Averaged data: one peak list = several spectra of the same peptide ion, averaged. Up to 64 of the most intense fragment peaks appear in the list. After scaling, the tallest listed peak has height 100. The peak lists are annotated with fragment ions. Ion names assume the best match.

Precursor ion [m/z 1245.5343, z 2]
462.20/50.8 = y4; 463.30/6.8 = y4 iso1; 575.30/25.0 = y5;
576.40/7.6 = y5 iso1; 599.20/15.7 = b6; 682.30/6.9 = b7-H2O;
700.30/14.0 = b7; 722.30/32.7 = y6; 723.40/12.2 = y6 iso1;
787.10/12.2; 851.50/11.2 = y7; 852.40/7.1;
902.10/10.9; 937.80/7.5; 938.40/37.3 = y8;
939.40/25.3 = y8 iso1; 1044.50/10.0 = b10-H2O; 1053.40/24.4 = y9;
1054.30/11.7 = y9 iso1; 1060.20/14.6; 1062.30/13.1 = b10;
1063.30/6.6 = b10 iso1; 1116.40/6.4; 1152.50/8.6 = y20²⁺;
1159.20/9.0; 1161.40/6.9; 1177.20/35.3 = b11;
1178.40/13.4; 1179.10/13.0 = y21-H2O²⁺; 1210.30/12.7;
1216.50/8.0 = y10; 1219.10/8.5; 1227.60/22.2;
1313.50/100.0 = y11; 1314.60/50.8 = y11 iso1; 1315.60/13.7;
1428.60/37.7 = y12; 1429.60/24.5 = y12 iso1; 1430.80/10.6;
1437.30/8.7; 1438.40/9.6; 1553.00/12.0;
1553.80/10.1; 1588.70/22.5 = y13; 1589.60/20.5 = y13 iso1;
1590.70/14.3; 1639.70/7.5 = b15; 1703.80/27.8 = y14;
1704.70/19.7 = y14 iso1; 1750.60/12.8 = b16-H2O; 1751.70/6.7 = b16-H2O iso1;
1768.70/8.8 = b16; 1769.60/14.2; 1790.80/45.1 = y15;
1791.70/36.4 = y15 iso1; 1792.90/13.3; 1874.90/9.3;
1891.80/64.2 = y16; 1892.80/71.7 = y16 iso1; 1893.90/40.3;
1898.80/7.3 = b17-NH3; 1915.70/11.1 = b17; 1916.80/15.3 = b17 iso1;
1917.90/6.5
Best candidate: DAADLITSDC(+57.02)DPYDSEFITGER
Match probability: 0.99
PTMs: carbamidomethylation on C10
Elemental formula: C104H156N26O43S
Monoisotopic mass: 2489.0540 Da
Protein: Isocitrate lyase (aceA, P0A9G6)
Residues: 236-257
Order not fixed by the main ion series: D1-A2, A3-I6, T19-R22

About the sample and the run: Organism: Escherichia coli. Spectra were acquired by CID fragmentation. Expect fragment mass errors of up to 0.5 m/z.